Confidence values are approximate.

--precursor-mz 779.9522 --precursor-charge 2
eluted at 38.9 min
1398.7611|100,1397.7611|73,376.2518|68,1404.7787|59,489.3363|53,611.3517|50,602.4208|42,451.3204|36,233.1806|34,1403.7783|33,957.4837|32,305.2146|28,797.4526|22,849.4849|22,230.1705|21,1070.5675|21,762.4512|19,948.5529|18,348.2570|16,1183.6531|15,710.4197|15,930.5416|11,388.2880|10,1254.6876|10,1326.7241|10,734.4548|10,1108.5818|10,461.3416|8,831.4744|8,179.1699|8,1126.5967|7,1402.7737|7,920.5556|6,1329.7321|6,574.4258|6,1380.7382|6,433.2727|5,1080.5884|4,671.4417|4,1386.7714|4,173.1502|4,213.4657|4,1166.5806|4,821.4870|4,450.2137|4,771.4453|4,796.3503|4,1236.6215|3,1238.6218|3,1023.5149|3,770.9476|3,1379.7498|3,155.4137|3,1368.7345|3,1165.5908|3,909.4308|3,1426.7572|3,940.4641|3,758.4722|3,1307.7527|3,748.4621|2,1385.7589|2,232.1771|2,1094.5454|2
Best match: [TMTpro]-ALLC[Carbamidomethyl]SVC[Carbamidomethyl]K[TMTpro] (prob. 99%)
Elemental formula: C55[13C]14H121N13[15N]4O18S2
Mass error: +2.0 ppm
Explained intensity: 54%
Bonds covered: 7 of 7
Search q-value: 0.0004
Order not fixed by the main ion series: none
Peak annotations:
305.21 → intact tag
348.26 → a1
376.25 → b1
451.32 → y1
461.34 → a2
489.34 → b2
574.43 → a3
602.42 → b3
611.35 → y2
710.42 → y3
734.45 → a4
762.45 → b4
770.95 → prec-H2O^2
771.45 → prec-NH3^2
797.45 → y4
821.49 → a5
831.47 → b5-H2O
849.48 → b5
920.56 → a6
930.54 → b6-H2O
940.46 → y5-NH3
948.55 → b6
957.48 → y5
1070.57 → y6
1080.59 → a7
1108.58 → b7
1183.65 → y7

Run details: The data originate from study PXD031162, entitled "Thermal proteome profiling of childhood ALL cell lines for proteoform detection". Sample origin: Homo sapiens. Experimental condition: material: cells; health: childhood B cell precursor acute lymphoblastic leukemia; extract: soluble protein after heat treatment; fraction: 56. Enzyme: trypsin. The instrument in this experiment was Q Exactive HF; ions were fragmented by HCD.